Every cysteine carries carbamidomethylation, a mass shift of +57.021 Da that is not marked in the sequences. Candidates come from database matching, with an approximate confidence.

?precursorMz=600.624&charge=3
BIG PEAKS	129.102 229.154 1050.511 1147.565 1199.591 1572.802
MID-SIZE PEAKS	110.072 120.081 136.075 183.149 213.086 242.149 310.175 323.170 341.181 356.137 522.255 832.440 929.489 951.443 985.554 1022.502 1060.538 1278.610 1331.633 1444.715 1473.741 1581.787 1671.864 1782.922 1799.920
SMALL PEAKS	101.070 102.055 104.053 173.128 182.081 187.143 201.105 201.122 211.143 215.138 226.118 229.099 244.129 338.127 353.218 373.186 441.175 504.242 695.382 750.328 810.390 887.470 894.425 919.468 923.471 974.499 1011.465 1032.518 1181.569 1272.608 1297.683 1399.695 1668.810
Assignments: 182.081 = y1, 310.175 = y2, 522.255 = y4, 1331.633 = y12, 1444.715 = y13, 1581.787 = y14, 1668.810 = y15, 356.137 = b3, 894.425 = b8, 951.443 = b9, 1050.511 = b10, 1147.565 = b11, 1278.610 = b12, 504.242 = y4-H2O, 338.127 = b3-H2O, 341.181 = internal PDK, 441.175 = internal PMPD, 104.053 = M immonium, 110.072 = H immonium, 136.075 = Y immonium
Top candidate: MSHLGRPDGVPMPDKY
Est. probability: 99%
Modified residues: none | Formula: C78H122N22O23S2 | Monoisotopic mass: 1798.8495 Da | Intensity explained: 33% | Cleavages seen: 11 of 15 | Protein match: Phosphoglycerate kinase 1 (Pgk1, P09411) | Protein positions: 61-76 | Taxon: Mus musculus | Measured neutral mass: 1798.850 Da

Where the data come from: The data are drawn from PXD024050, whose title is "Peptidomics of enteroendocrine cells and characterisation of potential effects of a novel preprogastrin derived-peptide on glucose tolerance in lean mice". Sample species: Mus musculus. Prep note: protease digestion skipped. Measurements were performed with Q Exactive as the instrument.